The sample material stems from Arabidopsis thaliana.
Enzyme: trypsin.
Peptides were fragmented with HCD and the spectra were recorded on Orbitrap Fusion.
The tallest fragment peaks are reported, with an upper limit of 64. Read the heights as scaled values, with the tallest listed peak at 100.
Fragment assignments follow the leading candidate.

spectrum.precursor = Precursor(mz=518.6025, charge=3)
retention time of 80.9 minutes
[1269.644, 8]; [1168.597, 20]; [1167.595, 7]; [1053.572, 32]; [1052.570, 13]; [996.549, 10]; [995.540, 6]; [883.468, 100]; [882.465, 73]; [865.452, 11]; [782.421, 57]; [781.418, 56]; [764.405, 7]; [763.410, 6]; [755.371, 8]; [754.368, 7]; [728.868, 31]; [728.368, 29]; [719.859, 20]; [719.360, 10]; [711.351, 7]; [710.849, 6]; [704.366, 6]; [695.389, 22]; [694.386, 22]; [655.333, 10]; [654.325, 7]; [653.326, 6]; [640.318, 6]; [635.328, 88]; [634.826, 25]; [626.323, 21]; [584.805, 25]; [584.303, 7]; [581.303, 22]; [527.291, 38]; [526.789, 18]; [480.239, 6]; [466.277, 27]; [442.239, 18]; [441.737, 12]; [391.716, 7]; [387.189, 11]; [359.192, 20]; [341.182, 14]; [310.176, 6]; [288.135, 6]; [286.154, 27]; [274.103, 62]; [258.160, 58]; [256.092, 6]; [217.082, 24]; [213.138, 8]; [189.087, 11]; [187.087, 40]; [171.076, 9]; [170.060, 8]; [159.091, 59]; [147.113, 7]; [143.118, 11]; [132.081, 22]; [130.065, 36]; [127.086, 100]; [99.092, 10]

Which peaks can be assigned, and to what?
m/z 147.113: y1
m/z 159.091: immonium W
m/z 256.092: TDG-H2O internal
m/z 258.160: a2
m/z 274.103: TDG internal
m/z 286.154: b2
m/z 310.176: y2
m/z 359.192: GLTS internal
m/z 387.189: TDGL internal
m/z 441.737: y7++
m/z 466.277: y3
m/z 526.789: y9++
m/z 581.303: y4
m/z 584.303: y10++
m/z 634.826: y11++
m/z 654.325: b6-H2O
m/z 694.386: y5
m/z 755.371: b7-H2O
m/z 763.410: y6-H2O
m/z 781.418: y6
m/z 782.421: y6 isotope
m/z 882.465: y7
m/z 1052.570: y9
m/z 1167.595: y10

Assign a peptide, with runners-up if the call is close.
VWTDGLTSLDRYK (99%)

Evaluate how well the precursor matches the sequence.
theoretical_mz=518.6035; error=-1.9 ppm.

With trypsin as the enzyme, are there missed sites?
1, C-terminal to R11.

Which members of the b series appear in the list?
b2.